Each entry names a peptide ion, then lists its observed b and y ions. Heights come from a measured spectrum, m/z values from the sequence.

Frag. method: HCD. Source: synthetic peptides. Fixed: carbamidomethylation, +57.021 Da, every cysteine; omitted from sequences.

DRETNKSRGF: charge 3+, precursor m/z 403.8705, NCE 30
Mz 466.241 | i 999 | ann y4
Mz 502.226 | i 290 | ann b4
Mz 594.336 | i 280 | ann y5
Mz 401.178 | i 210 | ann b3
Mz 616.269 | i 200 | ann b5
Mz 297.672 | i 90 | ann y5 2+
Mz 405.217 | i 80 | ann y7 2+
Mz 708.379 | i 70 | ann y6
Mz 272.135 | i 60 | ann b2
Mz 469.738 | i 50 | ann y8 2+
Mz 166.086 | i 40 | ann y1
Mz 223.108 | i 40 | ann y2
Mz 354.693 | i 40 | ann y6 2+
Mz 379.209 | i 40 | ann y3

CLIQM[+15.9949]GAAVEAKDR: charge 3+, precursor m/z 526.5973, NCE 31
Mz 652.835 | i 999 | ann y12 2+
Mz 274.122 | i 859 | ann b2
Mz 618.321 | i 579 | ann y5
Mz 596.293 | i 549 | ann y11 2+
Mz 532.264 | i 450 | ann y10 2+
Mz 788.426 | i 390 | ann y7
Mz 489.278 | i 320 | ann y4
Mz 717.389 | i 320 | ann y6
Mz 916.485 | i 240 | ann y9
Mz 387.206 | i 230 | ann b3
Mz 458.746 | i 220 | ann y9 2+
Mz 175.119 | i 210 | ann y1
Mz 359.198 | i 170 | ann y6 2+
Mz 1063.520 | i 160 | ann y10
Mz 719.321 | i 120 | ann b6
Mz 394.717 | i 110 | ann y7 2+
Mz 418.241 | i 110 | ann y3
Mz 709.377 | i 110 | ann y13 2+
Mz 515.265 | i 90 | ann b4
Mz 861.396 | i 90 | ann b8
Mz 290.146 | i 80 | ann y2
Mz 430.235 | i 60 | ann y8 2+
Mz 790.359 | i 60 | ann b7
Mz 859.463 | i 60 | ann y8
Mz 245.143 | i 50 | ann y4 2+
Mz 309.664 | i 40 | ann y5 2+
Mz 662.300 | i 30 | ann b5
Mz 644.823 | i 10 | ann b12 2+

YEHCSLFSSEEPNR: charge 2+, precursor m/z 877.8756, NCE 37
Mz 1165.548 | i 999 | ann y10
Mz 1325.579 | i 899 | ann y11
Mz 965.432 | i 779 | ann y8
Mz 386.215 | i 719 | ann y3
Mz 430.172 | i 689 | ann b3
Mz 818.364 | i 519 | ann y7
Mz 1078.516 | i 360 | ann y9
Mz 731.823 | i 350 | ann y12 2+
Mz 175.119 | i 320 | ann y1
Mz 515.257 | i 280 | ann y4
Mz 731.332 | i 200 | ann y6
Mz 677.235 | i 170 | ann b5
Mz 590.203 | i 80 | ann b4
Mz 790.319 | i 60 | ann b6

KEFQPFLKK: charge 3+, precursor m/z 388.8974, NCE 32
Mz 275.208 | i 999 | ann y2
Mz 405.213 | i 843 | ann b3
Mz 632.413 | i 843 | ann y5
Mz 388.292 | i 812 | ann y3
Mz 535.360 | i 624 | ann y4
Mz 147.113 | i 468 | ann y1
Mz 533.272 | i 281 | ann b4
Mz 316.710 | i 250 | ann y5 2+
Mz 258.145 | i 156 | ann b2
Mz 630.325 | i 62 | ann b5
Mz 194.650 | i 31 | ann y3 2+

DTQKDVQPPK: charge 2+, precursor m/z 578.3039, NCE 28
Mz 341.218 | i 999 | ann y3
Mz 815.389 | i 340 | ann b7
Mz 520.790 | i 300 | ann y9 2+
Mz 811.467 | i 290 | ann y7
Mz 683.372 | i 260 | ann y6
Mz 244.166 | i 170 | ann y2
Mz 588.262 | i 120 | ann b5
Mz 470.267 | i 100 | ann y8 2+
Mz 568.345 | i 100 | ann y5
Mz 939.526 | i 100 | ann y8
Mz 687.331 | i 80 | ann b6
Mz 217.082 | i 70 | ann b2
Mz 147.113 | i 40 | ann y1
Mz 345.140 | i 30 | ann b3
Mz 406.237 | i 30 | ann y7 2+
Mz 456.725 | i 30 | ann b8 2+
Mz 469.277 | i 30 | ann y4
Mz 473.235 | i 30 | ann b4

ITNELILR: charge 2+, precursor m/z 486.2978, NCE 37
Mz 757.457 | i 999 | ann y6
Mz 858.504 | i 949 | ann y7
Mz 514.371 | i 470 | ann y4
Mz 175.119 | i 360 | ann y1
Mz 401.287 | i 330 | ann y3
Mz 643.414 | i 300 | ann y5
Mz 288.203 | i 210 | ann y2
Mz 215.139 | i 150 | ann b2
Mz 458.225 | i 120 | ann b4
Mz 329.182 | i 50 | ann b3
Mz 571.309 | i 40 | ann b5

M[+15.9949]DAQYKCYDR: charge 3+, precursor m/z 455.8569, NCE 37
Mz 613.240 | i 999 | ann y4
Mz 175.119 | i 529 | ann y1
Mz 453.209 | i 420 | ann y3
Mz 741.335 | i 260 | ann y5
Mz 290.146 | i 170 | ann y2
Mz 904.398 | i 170 | ann y6
Mz 371.171 | i 110 | ann y5 2+
Mz 334.107 | i 70 | ann b3
Mz 263.070 | i 50 | ann b2
Mz 452.703 | i 50 | ann y6 2+
Mz 307.124 | i 30 | ann y4 2+
Mz 552.251 | i 20 | ann y8 2+
Mz 1032.457 | i 20 | ann y7
Mz 462.165 | i 10 | ann b4
Mz 516.732 | i 10 | ann y7 2+
Mz 609.764 | i 10 | ann y9 2+

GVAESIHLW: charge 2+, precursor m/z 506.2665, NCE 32
Mz 855.436 | i 999 | ann y7
Mz 157.097 | i 879 | ann b2
Mz 455.240 | i 659 | ann y3
Mz 655.356 | i 559 | ann y5
Mz 784.399 | i 320 | ann y6
Mz 228.134 | i 260 | ann b3
Mz 205.097 | i 160 | ann y1
Mz 568.324 | i 110 | ann y4
Mz 318.181 | i 100 | ann y2
Mz 357.177 | i 30 | ann b4
Mz 428.222 | i 30 | ann y7 2+
Mz 694.352 | i 20 | ann b7

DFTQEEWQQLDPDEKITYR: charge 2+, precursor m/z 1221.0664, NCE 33
Mz 1021.531 | i 999 | ann y8
Mz 809.452 | i 210 | ann y6
Mz 175.119 | i 200 | ann y1
Mz 1136.558 | i 170 | ann y9
Mz 439.230 | i 140 | ann y3
Mz 750.294 | i 140 | ann b6
Mz 680.409 | i 130 | ann y5
Mz 263.103 | i 100 | ann b2
Mz 338.182 | i 90 | ann y2
Mz 552.314 | i 90 | ann y4
Mz 364.150 | i 80 | ann b3
Mz 621.251 | i 80 | ann b5
Mz 1377.701 | i 80 | ann y11
Mz 936.373 | i 70 | ann b7
Mz 1249.642 | i 70 | ann y10
Mz 924.479 | i 60 | ann y7

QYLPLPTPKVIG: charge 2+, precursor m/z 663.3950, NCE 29
Mz 921.577 | i 999 | ann y9
Mz 405.213 | i 959 | ann b3
Mz 292.129 | i 849 | ann b2
Mz 711.440 | i 639 | ann y7
Mz 513.340 | i 410 | ann y5
Mz 1034.661 | i 180 | ann y10
Mz 189.123 | i 140 | ann y2
Mz 356.224 | i 90 | ann y7 2+
Mz 461.292 | i 90 | ann y9 2+
Mz 517.834 | i 80 | ann y10 2+
Mz 824.524 | i 60 | ann y8
Mz 502.266 | i 50 | ann b4
Mz 569.337 | i 50 | ann b10 2+
Mz 615.350 | i 40 | ann b5
Mz 288.192 | i 30 | ann y3
Mz 614.387 | i 30 | ann y6
Mz 416.287 | i 20 | ann y4
Mz 813.451 | i 20 | ann b7
Mz 1137.667 | i 20 | ann b10
Mz 1197.724 | i 20 | ann y11
Mz 412.766 | i 10 | ann y8 2+

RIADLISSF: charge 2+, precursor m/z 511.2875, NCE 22
Mz 682.425 | i 999 | ann b6
Mz 253.118 | i 689 | ann y2
Mz 166.086 | i 649 | ann y1
Mz 769.457 | i 569 | ann b7
Mz 340.150 | i 450 | ann y3
Mz 856.489 | i 390 | ann b8
Mz 569.341 | i 300 | ann b5
Mz 341.716 | i 180 | ann b6 2+
Mz 385.232 | i 110 | ann b7 2+
Mz 456.257 | i 50 | ann b4
Mz 453.234 | i 30 | ann y4
Mz 341.230 | i 10 | ann b3
Mz 428.748 | i 10 | ann b8 2+

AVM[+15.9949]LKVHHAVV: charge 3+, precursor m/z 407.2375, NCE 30
Mz 466.760 | i 999 | ann b8 2+
Mz 118.086 | i 749 | ann y1
Mz 502.279 | i 649 | ann b9 2+
Mz 171.113 | i 529 | ann b2
Mz 318.148 | i 340 | ann b3
Mz 525.300 | i 340 | ann y9 2+
Mz 795.455 | i 230 | ann b7
Mz 431.232 | i 200 | ann b4
Mz 217.155 | i 150 | ann y2
Mz 551.813 | i 130 | ann b10 2+
Mz 425.251 | i 110 | ann y4
Mz 562.310 | i 90 | ann y5
Mz 574.834 | i 90 | ann y10 2+
Mz 451.782 | i 80 | ann y8 2+
Mz 789.473 | i 80 | ann y7
Mz 661.378 | i 60 | ann y6
Mz 658.396 | i 50 | ann b6
Mz 932.513 | i 50 | ann b8
Mz 398.231 | i 40 | ann b7 2+
Mz 902.557 | i 40 | ann y8
Mz 280.167 | i 30 | ann b5 2+
Mz 559.327 | i 30 | ann b5
Mz 288.192 | i 20 | ann y3
Mz 395.240 | i 20 | ann y7 2+